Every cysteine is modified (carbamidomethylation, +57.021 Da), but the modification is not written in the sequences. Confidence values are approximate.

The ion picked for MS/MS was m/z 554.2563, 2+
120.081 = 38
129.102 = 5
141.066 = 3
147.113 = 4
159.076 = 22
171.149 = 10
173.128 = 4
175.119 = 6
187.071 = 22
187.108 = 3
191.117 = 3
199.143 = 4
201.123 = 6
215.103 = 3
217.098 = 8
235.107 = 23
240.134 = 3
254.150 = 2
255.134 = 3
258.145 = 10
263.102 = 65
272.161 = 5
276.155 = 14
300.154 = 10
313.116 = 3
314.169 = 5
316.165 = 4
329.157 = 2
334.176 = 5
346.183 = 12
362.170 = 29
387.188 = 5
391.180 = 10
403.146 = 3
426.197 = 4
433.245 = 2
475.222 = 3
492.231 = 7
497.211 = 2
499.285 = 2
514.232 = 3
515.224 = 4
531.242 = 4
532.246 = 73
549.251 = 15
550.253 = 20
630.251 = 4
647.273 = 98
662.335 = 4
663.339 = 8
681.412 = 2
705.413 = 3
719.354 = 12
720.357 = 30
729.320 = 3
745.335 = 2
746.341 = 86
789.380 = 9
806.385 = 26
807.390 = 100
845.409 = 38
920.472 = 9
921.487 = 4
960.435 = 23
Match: FDVVDGEGNR
Est. probability: 99%
Modified residues: none | Molecular formula: C46H70N14O18 | Monoisotopic mass: 1106.4993 Da | Precursor mass error: -1.1 ppm | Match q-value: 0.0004 | Observed mass: 1106.498 Da | Order taken from the database: G8-N9
Assignments: imm F = 120.081, internal GE-CO = 159.076, internal VV-CO = 171.149, y1 = 175.119, internal GE = 187.071, internal DV-CO = 187.108, internal VV = 199.143, internal DV = 215.103, a2 = 235.107, b2 = 263.102, internal DVV = 314.169, y3-NH3 = 329.157, a3 = 334.176, y3 = 346.183, b3 = 362.170, y4 = 475.222, y5-H2O = 514.232, y5-NH3 = 515.224, y5 = 532.246, y6-NH3 = 630.251, y6 = 647.273, y7-NH3 = 729.320, y7 = 746.341, y8 = 845.409, y9 = 960.435

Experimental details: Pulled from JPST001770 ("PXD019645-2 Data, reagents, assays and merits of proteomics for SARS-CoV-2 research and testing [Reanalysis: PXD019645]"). Digestion enzyme: trypsin. The mass spectrometer used for acquisition was Orbitrap Fusion Lumos.